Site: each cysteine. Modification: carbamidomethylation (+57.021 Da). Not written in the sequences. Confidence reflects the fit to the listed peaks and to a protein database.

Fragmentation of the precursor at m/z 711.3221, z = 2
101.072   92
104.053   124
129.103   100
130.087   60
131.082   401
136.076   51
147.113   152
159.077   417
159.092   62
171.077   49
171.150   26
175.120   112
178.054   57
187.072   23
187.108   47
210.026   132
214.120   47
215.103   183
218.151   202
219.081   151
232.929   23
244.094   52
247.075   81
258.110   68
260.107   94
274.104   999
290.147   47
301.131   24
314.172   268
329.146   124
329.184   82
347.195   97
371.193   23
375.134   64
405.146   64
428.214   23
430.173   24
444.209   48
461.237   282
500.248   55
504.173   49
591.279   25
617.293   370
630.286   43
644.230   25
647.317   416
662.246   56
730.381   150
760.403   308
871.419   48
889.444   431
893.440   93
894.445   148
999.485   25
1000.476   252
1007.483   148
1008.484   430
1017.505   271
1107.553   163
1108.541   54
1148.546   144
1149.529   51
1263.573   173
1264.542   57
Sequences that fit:
1) SADMQELWNEAK 99%
Molecular formula: C60H92N16O22S
Monoisotopic mass: 1420.6293 Da
Backbone bonds with an ion: 10 of 11
Order taken from the database: S1-A2
Peak identities:
y1	147.113
y2	218.151
y3	347.195
y4	461.237
y5	647.317
y6	760.403
y7	889.444
y8	1017.505
y9	1148.546
y10	1263.573
b2	159.077
b3	274.104
b4	405.146
b6	662.246
y1-H2O	129.103
y1-NH3	130.087
y3-H2O	329.184
y4-NH3	444.209
y5-NH3	630.286
y8-H2O	999.485
y8-NH3	1000.476
y8-H2O^2+	500.248
a2	131.082
int AD	187.072
int DM-CO	219.081
int NE	244.094
int DM	247.075
int QE	258.110
int MQ	260.107
int WN	301.131
int QEL	371.193
int DMQ	375.134
int WNE	430.173
imm Q	101.072
imm M	104.053
imm W	159.092
Likely co-fragmented peptide: VDVVNYIPTEDR (2+), giving y1 175.120, b2 215.103, y2 290.147, b3 314.172, y5 617.293, y6 730.381, y7 893.440, y8 1007.483

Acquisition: Peptides were produced with trypsin as the protease. The measurements were made on Q Exactive.